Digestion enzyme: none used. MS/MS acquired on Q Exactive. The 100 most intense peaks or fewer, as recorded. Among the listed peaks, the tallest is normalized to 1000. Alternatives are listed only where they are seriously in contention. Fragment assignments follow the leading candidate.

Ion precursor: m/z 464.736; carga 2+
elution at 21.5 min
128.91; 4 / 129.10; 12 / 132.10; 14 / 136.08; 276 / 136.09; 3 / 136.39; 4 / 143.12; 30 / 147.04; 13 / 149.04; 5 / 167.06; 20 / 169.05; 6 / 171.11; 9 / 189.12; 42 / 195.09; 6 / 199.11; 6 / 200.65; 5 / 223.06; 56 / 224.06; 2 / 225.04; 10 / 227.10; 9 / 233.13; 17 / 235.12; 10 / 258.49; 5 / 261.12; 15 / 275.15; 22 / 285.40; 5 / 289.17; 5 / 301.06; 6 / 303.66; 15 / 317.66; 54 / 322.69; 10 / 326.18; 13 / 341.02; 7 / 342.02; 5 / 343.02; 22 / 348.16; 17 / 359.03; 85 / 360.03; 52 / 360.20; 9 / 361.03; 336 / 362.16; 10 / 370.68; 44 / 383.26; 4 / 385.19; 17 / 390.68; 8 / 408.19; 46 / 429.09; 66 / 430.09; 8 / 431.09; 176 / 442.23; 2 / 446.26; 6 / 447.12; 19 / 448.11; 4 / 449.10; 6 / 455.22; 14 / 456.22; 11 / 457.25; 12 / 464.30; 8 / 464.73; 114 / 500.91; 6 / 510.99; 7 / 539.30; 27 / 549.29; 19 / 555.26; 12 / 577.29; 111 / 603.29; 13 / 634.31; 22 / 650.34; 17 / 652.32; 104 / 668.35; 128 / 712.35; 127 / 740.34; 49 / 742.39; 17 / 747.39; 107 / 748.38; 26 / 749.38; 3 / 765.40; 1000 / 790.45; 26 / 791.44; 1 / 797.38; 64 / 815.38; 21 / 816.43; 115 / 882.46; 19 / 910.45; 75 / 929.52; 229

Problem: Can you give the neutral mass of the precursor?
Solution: By the relation M = (m/z − 1.00728) × 2, M is 927.457 Da.

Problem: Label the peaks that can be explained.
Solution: 765.40 y7; 136.08 imm(Y); 668.35 y6; 712.35 a6; 464.73 parent++; 577.29 internal PERGH; 747.39 y7-H2O; 740.34 b6; 370.68 b6++; 189.12 y2; 539.30 y5; 748.38 y7-NH3; 634.31 internal PERGHG; 650.34 y6-H2O; 233.13 a2; 261.12 b2; 132.10 y1; 326.18 y3; 603.29 b5; 362.16 b6-NH3++; 171.11 y2-H2O; 227.10 internal PE; 199.11 internal PE-CO; 195.09 internal GH; 749.38 y7-NH3 13C

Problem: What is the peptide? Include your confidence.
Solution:
1. YPERGHGL (prob. 99%)

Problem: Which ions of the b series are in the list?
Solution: b2, b5 and b6.

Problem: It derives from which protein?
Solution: Zinc finger protein Gfi-1 (GFI1, Q99684), residues 222 to 229.